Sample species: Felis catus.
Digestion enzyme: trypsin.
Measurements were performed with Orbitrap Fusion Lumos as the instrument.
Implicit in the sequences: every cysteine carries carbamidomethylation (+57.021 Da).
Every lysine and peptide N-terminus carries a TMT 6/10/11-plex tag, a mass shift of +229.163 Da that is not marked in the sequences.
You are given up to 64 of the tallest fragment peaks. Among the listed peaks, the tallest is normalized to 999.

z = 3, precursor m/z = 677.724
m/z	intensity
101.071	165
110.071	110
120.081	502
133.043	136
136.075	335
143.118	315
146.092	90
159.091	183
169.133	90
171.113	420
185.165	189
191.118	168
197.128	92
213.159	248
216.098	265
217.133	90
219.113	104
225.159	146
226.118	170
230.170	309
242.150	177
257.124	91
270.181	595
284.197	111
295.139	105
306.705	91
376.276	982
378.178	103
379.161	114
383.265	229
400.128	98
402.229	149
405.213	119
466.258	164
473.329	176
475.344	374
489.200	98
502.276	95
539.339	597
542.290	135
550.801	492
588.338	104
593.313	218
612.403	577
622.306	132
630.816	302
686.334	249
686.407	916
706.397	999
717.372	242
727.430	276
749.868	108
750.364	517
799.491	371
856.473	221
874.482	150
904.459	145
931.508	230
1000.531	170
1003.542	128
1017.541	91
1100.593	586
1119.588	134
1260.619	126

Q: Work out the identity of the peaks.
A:
mz,ion
376.276,y1 +K
539.339,y2 +Y
686.407,y3 +F
799.491,y4 +I
593.313,b3 +FES
706.397,b4 +L
874.482,b6 +PA
931.508,b7 +G
1119.588,b9 +ST
856.473,b6-H2O
1000.531,b8-H2O
216.098,internal AGS
226.118,internal PAG
120.081,immonium F
136.075,immonium Y
230.170,whole tag

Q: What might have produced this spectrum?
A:
1. FESLPAGSTLIFYK	confident, 99%

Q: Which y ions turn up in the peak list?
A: y1, y2, y3 and y4.

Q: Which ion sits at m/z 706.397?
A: What appears at m/z 706.397 is b4, namely the first 4 residues (FESL), charge 1+.

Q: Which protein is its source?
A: Torsin-1A-interacting protein 1 (TOR1AIP1, A0ABI7WCU7), residues 512 to 525 (not unique: other genes encoding it, 1).

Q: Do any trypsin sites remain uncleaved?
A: Missed cleavages: none.